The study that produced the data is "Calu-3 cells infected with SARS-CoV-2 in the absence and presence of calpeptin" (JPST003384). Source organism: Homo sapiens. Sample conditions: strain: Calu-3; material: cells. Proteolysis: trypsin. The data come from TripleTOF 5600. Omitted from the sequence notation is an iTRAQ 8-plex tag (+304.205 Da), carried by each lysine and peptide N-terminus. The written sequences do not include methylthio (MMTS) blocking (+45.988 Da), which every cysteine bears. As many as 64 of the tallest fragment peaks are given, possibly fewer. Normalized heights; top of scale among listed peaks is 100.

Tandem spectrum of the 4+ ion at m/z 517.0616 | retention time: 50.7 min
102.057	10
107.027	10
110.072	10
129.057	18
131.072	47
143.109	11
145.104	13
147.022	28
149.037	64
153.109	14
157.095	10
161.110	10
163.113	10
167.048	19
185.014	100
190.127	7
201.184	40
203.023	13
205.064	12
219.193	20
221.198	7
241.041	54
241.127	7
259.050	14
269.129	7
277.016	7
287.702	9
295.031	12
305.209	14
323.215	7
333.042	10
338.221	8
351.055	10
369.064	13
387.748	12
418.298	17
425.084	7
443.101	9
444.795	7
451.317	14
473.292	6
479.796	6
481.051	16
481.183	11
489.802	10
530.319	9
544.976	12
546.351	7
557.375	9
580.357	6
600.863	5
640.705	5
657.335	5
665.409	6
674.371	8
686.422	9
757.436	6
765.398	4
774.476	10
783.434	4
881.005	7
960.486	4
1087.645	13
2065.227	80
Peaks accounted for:
287.702: b2^2
387.748: b4^2
418.298: b1
451.317: y1
479.796: b6^2
489.802: y5^2
557.375: b2-NH3
580.357: y2
600.863: b8^2
686.422: b3-NH3
774.476: b4
1087.645: b7
2065.227: parent
Candidates:
  LREAIAELEREK: strong
PTMs: only the fixed ones; Elemental formula: C76[13C]14H157N25[15N]2O27; Theoretical neutral mass: 2064.2153 Da; Mass error: +1.0 ppm; Bond coverage: 8 of 11; Organism: Homo sapiens; Neutral mass: 2064.217 Da; Residues the ladder does not order: E3-A4, I5-A6, E9-R10